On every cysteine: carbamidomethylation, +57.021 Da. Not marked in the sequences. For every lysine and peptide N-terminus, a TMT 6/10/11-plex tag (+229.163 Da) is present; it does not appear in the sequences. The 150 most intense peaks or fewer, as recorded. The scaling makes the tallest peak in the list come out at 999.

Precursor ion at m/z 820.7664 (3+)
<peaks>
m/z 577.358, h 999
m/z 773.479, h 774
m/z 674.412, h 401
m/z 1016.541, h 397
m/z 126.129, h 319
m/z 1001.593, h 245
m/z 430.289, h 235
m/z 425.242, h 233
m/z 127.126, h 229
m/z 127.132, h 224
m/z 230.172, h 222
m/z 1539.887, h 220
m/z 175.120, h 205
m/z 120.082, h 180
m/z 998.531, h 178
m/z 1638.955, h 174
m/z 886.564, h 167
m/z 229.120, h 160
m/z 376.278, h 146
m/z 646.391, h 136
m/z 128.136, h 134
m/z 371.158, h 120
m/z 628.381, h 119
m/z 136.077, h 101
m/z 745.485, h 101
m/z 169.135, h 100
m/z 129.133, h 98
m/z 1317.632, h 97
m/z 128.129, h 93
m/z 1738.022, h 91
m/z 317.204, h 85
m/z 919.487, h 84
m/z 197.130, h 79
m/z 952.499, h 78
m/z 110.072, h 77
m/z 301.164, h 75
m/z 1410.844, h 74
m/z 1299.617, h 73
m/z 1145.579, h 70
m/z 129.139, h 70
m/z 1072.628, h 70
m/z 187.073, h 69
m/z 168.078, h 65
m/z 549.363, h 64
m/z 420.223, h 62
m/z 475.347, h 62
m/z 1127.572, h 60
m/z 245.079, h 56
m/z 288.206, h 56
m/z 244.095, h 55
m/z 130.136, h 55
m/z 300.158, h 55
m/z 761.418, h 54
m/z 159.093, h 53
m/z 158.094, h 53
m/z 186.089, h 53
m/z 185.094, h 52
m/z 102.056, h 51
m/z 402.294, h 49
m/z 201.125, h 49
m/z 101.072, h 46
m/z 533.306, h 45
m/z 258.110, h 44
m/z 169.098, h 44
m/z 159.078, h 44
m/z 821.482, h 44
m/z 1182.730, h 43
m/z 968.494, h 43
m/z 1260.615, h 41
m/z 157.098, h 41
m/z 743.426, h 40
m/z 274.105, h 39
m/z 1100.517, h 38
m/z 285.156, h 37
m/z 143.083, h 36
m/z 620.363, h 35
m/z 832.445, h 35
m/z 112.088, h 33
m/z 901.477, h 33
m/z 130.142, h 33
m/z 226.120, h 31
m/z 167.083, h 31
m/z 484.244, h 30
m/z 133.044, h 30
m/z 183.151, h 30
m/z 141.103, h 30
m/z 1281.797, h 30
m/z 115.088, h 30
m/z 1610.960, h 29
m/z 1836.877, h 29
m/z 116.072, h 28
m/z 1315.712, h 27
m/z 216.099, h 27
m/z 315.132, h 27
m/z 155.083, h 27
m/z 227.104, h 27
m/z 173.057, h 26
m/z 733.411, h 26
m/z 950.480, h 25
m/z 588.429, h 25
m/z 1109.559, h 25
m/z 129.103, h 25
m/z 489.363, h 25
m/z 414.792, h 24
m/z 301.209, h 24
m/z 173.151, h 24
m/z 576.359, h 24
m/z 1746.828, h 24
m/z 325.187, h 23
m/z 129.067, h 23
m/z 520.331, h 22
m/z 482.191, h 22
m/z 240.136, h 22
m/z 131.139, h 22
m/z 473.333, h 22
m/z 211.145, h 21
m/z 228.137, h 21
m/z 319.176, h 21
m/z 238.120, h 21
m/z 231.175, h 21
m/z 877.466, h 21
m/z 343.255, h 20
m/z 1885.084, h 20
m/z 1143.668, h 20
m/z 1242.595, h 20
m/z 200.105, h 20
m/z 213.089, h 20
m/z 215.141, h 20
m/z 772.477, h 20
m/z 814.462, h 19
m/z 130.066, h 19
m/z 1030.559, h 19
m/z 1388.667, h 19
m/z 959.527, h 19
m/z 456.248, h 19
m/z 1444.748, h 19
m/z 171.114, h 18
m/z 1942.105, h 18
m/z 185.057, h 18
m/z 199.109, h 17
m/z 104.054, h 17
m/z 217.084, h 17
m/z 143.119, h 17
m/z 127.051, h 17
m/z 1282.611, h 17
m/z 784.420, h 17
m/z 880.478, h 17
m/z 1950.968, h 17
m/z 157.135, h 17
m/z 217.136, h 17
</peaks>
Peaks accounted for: no assignments
Rank 1: unassigned

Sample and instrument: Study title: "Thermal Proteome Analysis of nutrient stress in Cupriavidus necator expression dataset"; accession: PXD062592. Sample origin: Cupriavidus necator H16. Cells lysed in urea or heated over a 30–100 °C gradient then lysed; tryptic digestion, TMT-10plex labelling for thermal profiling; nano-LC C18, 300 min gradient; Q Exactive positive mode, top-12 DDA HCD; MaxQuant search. Sample details: strain: H16; material: cells. Proteolytic enzyme: trypsin. Instrument for these spectra: Q Exactive. Note that fragments of known charge are reported as if singly charged.